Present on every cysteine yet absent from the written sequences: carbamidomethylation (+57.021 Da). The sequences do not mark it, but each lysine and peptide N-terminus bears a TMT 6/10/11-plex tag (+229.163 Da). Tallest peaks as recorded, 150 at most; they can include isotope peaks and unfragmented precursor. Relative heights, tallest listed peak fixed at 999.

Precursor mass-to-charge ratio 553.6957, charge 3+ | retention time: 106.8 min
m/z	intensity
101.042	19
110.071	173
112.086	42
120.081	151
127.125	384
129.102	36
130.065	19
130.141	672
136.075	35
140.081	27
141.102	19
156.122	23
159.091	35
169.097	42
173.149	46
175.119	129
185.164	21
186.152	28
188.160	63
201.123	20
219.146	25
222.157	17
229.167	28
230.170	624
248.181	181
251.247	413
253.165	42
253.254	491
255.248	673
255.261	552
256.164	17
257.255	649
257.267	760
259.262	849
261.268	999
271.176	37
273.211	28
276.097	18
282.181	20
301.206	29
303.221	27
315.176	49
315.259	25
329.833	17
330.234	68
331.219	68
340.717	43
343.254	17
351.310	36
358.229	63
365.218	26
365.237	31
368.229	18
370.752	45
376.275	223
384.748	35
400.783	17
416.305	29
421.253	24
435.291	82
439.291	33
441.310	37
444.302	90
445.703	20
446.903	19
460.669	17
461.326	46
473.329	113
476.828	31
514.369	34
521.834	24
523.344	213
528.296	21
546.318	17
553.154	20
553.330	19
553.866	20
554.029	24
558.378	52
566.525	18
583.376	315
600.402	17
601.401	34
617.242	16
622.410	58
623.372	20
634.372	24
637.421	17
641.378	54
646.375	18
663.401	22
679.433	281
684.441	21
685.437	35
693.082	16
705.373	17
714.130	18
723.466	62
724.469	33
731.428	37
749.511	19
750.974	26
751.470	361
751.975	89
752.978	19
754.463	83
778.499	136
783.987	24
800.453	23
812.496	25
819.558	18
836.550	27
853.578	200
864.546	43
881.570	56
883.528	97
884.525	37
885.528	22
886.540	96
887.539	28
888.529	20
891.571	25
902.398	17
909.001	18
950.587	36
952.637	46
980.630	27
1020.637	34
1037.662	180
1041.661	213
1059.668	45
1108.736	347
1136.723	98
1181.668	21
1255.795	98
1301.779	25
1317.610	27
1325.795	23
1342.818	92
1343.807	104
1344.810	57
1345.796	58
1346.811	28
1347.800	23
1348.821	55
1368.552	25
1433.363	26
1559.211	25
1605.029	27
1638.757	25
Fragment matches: 130.14: reporter ion | 230.17: tag ion | 127.13: reporter ion | 751.47: b5-NH3 | 1108.74: a9 | 583.38: b3-NH3 | 679.43: y4 | 376.28: y1 | 523.34: y2 | 853.58: a6 | 1037.66: b8 | 120.08: immonium F | 778.50: y5 | 1136.72: b9 | 444.30: b2 | 331.22: b1 | 622.41: y3 | 881.57: b6 | 1059.67: y8 | 340.72: b4-NH3++ | 864.55: b6-NH3 | 112.09: immonium R-NH3 | 384.75: b5++ | 1020.64: b8-NH3 | 416.31: a2 | 303.22: a1 | 980.63: b7 | 891.57: y6 | 521.83: y8-NH3++ | 282.18: internal-PAI | 600.40: b3 | 256.16: internal-VGV
Proposed peptides:
1) TIRPAIVGVFK (confidence 0.99)
Mods: only the fixed ones; Elemental formula: C73[13C]8H137N17[15N]2O17; Intensity explained: 33%; Cleavages seen: 9 of 10; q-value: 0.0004; Protein match: GrpE protein homolog (MGAL_10B018564, A0A8B6D5P6); Position in protein: 220-230; Species: Mytilus galloprovincialis; Measured neutral mass: 1658.065 Da; Residues the ladder does not order: P4-A5

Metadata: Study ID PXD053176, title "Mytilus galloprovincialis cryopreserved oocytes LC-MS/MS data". Sample: Mytilus galloprovincialis. Protein cleavage by trypsin. The measurements were made on LTQ Orbitrap Elite.